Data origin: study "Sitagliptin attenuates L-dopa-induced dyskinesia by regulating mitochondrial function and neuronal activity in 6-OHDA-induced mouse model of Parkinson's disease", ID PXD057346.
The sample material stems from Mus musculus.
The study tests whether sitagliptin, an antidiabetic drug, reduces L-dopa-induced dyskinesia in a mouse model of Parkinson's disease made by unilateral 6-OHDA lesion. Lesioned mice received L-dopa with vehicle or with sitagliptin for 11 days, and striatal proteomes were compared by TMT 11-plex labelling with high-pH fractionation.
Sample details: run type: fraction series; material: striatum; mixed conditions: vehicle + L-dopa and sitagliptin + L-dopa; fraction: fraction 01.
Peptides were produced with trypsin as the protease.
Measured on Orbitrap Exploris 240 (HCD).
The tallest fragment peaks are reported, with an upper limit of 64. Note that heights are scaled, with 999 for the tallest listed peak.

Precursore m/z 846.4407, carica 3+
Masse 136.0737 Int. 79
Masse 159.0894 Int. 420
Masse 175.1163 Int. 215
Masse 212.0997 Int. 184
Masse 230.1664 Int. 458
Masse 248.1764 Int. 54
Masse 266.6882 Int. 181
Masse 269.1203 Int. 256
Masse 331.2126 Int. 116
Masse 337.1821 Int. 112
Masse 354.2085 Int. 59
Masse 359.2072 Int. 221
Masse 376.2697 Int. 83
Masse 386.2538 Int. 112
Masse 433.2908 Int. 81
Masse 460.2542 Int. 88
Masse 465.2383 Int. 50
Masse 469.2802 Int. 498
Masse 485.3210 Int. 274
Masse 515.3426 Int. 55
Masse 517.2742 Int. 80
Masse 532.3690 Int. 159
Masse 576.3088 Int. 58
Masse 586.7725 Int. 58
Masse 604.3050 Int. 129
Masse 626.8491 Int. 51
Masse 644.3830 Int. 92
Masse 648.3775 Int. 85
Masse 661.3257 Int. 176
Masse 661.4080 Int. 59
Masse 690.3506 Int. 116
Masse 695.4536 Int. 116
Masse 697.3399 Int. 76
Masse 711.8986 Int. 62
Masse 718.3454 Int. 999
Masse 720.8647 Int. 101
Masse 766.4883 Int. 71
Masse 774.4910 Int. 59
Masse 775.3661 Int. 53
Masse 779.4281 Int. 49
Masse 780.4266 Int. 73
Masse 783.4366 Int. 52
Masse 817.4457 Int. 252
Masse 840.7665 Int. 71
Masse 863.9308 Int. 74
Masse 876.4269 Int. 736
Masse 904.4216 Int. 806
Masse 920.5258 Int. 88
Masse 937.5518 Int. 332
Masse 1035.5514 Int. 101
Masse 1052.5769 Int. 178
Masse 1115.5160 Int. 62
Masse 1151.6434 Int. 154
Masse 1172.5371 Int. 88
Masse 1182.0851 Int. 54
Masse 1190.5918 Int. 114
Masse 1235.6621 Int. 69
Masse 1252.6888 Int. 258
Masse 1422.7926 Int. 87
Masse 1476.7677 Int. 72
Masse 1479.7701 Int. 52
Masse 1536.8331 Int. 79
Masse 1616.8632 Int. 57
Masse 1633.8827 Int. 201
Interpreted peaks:
175.1163: y(1) +R
532.3690: y(2) +K(+229.16)
266.6882: y(2)++
661.4080: y(3) +E
774.4910: y(4) +L
937.5518: y(5) +Y
469.2802: y(5)++
1052.5769: y(6) +D
1151.6434: y(7) +V
1252.6888: y(8) +T
626.8491: y(8)++
1422.7926: y(10) +GL
711.8986: y(10)++
1536.8331: y(11) +N
1633.8827: y(12) +P
817.4457: y(12)++
359.2072: b(1) +(+229.16)-E
460.2542: b(2) +T
517.2742: b(3) +G
604.3050: b(4) +S
661.3257: b(5) +G
718.3454: b(6) +G
904.4216: b(7) +W
1115.5160: b(9) +PN
1172.5371: b(10) +G
515.3426: y(2)-NH3
644.3830: y(3)-NH3
920.5258: y(5)-NH3
1035.5514: y(6)-NH3
1235.6621: y(8)-NH3
1616.8632: y(12)-NH3
576.3088: a(4)
690.3506: a(6)
876.4269: a(7)
840.7665: parent-NH3+++
212.0997: int(PN)
269.1203: int(PNG)
136.0737: imm Y
159.0894: imm W
230.1664: whole tag
Best match: (+229.16)-ETGSGGWPNGLTVDYLEK(+229.16)R
Probability correct: 99%
Monoisotopic mass: 2536.3327 Da; Intensity explained: 80%; Cleavages seen: 18 of 18; From protein: Prolow-density lipoprotein receptor-related protein 1 (Lrp1, Q91ZX7)